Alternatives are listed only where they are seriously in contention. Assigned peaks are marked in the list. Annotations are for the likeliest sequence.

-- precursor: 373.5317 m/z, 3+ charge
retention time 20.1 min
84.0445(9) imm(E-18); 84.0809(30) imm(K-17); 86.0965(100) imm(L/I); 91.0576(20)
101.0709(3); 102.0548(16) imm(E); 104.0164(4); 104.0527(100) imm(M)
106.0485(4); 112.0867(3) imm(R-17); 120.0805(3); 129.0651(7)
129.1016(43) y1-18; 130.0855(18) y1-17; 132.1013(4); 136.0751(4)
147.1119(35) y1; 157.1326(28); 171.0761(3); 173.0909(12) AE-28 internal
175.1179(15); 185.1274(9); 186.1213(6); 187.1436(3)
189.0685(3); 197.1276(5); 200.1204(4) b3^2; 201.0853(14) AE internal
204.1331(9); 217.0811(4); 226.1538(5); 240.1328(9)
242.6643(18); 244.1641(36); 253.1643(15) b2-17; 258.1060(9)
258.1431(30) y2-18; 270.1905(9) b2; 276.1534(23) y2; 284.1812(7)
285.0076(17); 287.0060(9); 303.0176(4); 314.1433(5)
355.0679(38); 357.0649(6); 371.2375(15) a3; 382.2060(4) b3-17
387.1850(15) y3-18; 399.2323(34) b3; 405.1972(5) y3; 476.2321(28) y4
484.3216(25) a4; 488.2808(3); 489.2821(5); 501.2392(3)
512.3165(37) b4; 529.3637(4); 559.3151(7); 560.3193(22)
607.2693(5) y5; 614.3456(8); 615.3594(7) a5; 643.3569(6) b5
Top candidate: IRELMAEEK (99%)
Chemical formula: C47H83N13O16S
Theoretical neutral mass: 1117.5801 Da
Precursor mass error: -6.1 ppm
Species: Nitrospira moscoviensis
Residues whose order the peaks leave open: I1-R2

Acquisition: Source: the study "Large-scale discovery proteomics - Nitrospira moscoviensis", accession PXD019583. Origin (species): Nitrospira moscoviensis. Experimental condition: run type: fraction series; strain: M-1; genome: NZ_CP011801.1; material: cells; medium: NOB mineral salts medium with nitrite; setting: membrane bioreactor, steady state; extract: soluble protein fraction, high pH reversed-phase fractionated; fraction: high pH fraction 2. Proteolysis: trypsin. MS used: Q Exactive.